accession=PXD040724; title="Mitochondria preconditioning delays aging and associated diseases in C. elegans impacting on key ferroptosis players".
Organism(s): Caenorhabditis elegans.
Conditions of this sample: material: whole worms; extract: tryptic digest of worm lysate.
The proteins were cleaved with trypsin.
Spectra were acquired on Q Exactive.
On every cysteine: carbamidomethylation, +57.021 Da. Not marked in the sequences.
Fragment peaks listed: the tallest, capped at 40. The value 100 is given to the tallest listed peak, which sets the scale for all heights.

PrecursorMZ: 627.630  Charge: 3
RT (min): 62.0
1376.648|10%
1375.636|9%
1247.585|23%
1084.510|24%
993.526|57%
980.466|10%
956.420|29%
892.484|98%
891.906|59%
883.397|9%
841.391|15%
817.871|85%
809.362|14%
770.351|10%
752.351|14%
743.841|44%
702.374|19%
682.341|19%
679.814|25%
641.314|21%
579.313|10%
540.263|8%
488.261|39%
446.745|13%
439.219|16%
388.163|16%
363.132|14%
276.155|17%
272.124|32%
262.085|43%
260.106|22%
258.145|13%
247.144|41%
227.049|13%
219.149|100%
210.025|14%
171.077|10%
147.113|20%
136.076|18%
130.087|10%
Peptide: VFMQQYKDAETTYEK 0.99
Share of listed intensity explained: 57%
Backbone bonds with an ion: 13 of 14
Observed mass: 1879.868 Da
Stretches of unproven order: V1-F2
Fragment annotation:
1376.648|10% y11+ isotope
1375.636|9% y11+
1247.585|23% y10+
1084.510|24% y9+
993.526|57% ?
980.466|10% ?
956.420|29% y8+
892.484|98% ?
891.906|59% ?
883.397|9% ?
841.391|15% y7+
817.871|85% y13++
809.362|14% y13-NH3++
770.351|10% y6+
752.351|14% y12++
743.841|44% y12-NH3++
702.374|19% ?
682.341|19% ?
679.814|25% y11-NH3++
641.314|21% y5+
579.313|10% ?
540.263|8% y4+
488.261|39% ?
446.745|13% ?
439.219|16% y3+
388.163|16% int. MQQ
363.132|14% ?
276.155|17% y2+
272.124|32% ?
262.085|43% ?
260.106|22% int. MQ
258.145|13% y2-H2O+
247.144|41% b2+
227.049|13% ?
219.149|100% a2+
210.025|14% ?
171.077|10% ?
147.113|20% y1+
136.076|18% imm. Y
130.087|10% y1-NH3+